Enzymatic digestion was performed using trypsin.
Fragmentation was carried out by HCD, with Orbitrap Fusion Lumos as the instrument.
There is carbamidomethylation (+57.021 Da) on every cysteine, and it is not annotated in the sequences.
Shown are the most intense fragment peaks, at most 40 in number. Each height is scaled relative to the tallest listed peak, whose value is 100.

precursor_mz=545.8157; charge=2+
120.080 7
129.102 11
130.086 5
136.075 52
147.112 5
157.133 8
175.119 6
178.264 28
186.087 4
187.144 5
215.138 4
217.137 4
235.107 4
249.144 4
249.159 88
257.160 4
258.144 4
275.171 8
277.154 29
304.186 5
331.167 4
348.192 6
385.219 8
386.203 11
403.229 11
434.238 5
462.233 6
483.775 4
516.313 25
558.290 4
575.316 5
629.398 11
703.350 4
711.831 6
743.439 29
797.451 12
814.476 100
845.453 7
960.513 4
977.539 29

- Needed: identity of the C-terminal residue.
  K = lysine.

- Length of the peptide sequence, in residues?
  Residues: 9.

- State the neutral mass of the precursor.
  It is 1089.617 Da, since (m/z − 1.00728) × 2 gives that value.

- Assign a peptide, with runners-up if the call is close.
  * LYANILQQK - confident

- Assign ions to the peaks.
  129.102 y1-H2O
130.086 y1-NH3
136.075 immonium Y
147.112 y1
186.087 internal AN
235.107 internal YA
249.159 a2
257.160 y2-H2O
258.144 y2-NH3
275.171 y2
277.154 b2
348.192 b3
385.219 y3-H2O
386.203 y3-NH3
403.229 y3
434.238 a4
462.233 b4
516.313 y4
558.290 b5-NH3
575.316 b5
629.398 y5
743.439 y6
797.451 y7-NH3
814.476 y7
960.513 y8-NH3
977.539 y8

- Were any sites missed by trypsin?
  Missed sites: 0.

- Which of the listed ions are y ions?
  y1, y2, y3, y4, y5, y6, y7 and y8.